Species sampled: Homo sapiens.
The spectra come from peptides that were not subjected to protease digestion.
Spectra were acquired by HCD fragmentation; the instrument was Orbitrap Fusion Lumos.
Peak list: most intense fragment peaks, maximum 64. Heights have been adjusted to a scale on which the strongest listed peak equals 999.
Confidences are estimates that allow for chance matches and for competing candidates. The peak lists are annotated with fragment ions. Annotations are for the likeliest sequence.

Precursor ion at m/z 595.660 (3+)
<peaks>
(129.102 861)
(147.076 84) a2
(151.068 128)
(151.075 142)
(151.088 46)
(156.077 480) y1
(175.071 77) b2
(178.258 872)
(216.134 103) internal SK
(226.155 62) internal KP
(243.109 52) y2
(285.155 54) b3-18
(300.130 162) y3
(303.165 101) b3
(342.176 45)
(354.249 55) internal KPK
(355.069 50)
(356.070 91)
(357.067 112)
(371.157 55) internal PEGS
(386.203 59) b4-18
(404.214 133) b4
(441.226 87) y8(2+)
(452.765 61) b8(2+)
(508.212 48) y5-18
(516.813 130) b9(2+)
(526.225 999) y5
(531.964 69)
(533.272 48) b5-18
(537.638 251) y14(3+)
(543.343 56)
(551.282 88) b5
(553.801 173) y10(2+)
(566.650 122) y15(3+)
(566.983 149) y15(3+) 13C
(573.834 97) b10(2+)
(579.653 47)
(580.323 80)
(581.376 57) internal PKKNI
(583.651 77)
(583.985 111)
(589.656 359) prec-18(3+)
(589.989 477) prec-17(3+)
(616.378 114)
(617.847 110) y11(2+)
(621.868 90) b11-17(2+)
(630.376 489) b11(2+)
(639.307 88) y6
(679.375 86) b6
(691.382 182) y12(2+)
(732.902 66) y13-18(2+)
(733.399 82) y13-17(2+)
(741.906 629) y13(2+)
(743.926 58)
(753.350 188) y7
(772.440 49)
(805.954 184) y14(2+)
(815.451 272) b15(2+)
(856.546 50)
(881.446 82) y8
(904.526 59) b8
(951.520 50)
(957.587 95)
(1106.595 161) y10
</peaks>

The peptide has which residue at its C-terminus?
Residue: histidine (H).

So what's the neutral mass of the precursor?
That works out to 1783.958 Da: (m/z − 1.00728) × 3.

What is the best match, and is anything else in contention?
SSKTFKPKKNIPEGSH
How sure: 0.99